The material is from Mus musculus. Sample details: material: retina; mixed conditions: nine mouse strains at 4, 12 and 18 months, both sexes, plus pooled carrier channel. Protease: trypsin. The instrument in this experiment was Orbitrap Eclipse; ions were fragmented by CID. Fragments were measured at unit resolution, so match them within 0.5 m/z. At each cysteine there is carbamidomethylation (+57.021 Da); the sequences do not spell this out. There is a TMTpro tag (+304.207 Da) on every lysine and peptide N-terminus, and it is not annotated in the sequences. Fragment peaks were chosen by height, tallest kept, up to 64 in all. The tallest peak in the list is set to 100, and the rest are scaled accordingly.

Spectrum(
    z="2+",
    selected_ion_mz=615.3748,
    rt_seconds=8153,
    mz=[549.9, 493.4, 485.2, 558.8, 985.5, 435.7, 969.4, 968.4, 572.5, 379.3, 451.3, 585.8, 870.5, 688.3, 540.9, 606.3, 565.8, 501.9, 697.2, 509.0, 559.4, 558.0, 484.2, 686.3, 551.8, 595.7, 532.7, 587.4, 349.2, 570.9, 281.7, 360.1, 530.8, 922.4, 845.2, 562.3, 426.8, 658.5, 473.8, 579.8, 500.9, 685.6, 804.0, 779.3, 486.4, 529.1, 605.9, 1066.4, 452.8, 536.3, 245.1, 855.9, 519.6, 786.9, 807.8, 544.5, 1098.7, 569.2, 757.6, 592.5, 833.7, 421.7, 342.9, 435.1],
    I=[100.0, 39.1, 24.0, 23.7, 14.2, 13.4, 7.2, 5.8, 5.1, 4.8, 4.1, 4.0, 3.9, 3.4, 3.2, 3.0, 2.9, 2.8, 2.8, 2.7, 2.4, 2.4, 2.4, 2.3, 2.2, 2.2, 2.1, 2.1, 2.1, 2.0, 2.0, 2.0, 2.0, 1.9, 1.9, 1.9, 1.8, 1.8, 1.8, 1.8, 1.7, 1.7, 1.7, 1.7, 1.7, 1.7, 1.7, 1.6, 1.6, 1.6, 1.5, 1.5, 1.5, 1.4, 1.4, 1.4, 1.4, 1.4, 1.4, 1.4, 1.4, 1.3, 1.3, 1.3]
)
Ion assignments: 572.5 is b3; 686.3 is b4; 870.5 is b6; 985.5 is b7; 968.4 is b7-17; 606.3 is p-18^2
Peptide candidates:
  GPLNAIDLL (90%)
Modified residues: only the fixed ones; Molecular formula: C50[13C]7H97N11[15N]2O16; Precursor mass error: -0.1 ppm; Explained intensity: 10%; Protein: Potassium voltage-gated channel subfamily B member 1 (Kcnb1, Q03717); Position in protein: 260-268; Specificity: one end was not made by the enzyme; Order taken from the database: G1-L3, A5-I6